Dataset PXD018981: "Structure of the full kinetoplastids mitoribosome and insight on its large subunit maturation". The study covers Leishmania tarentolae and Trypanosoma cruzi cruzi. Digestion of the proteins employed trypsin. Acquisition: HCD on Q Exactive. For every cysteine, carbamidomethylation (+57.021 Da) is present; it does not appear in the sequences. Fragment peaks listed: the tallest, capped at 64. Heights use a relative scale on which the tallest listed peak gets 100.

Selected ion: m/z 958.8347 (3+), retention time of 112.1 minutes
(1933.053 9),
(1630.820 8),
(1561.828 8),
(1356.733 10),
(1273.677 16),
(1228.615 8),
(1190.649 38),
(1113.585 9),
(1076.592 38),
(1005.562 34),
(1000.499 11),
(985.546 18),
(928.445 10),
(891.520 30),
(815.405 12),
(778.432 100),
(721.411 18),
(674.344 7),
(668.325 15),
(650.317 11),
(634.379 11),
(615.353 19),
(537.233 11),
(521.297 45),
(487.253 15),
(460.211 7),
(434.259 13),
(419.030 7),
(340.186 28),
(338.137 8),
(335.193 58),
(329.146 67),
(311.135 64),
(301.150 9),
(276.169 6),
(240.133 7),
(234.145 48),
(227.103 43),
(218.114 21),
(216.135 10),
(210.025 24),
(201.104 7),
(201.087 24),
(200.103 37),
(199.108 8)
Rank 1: EAQPELFKGLAENEKNANIGSLSVTSK, very high, 99%
Modifications: none | Chemical formula: C124H204N34O44 | Theoretical neutral mass: 2873.4771 Da | Precursor error: +1.8 ppm | Share of listed intensity explained: 85% | Bond coverage: 18 of 26 | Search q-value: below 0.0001 | Protein's organism: Leishmania tarentolae | Residues whose order the peaks leave open: E1-A2, P4-L6, K8-G9, A11-E12, N13-K15, S26-K27
Fragment ions: 234.145: y2 | 335.193: y3 | 434.259: y4 | 521.297: y5 | 634.379: y6 | 721.411: y7 | 778.432: y8 | 891.520: y9 | 1005.562: y10 | 1076.592: y11 | 1190.649: y12 | 1561.828: y15 | 1273.677: y24^2+ | 201.087: b2 | 329.146: b3 | 668.325: b6 | 815.405: b7 | 1000.499: b9 | 1113.585: b10 | 216.135: y2-H2O | 311.135: b3-H2O | 537.233: b5-H2O | 650.317: b6-H2O | 301.150: a3 | 199.108: internal PE-CO | 200.103: internal AQ | 227.103: internal PE | 276.169: internal FK | 340.186: internal PEL | 487.253: internal PELF | 615.353: internal PELFK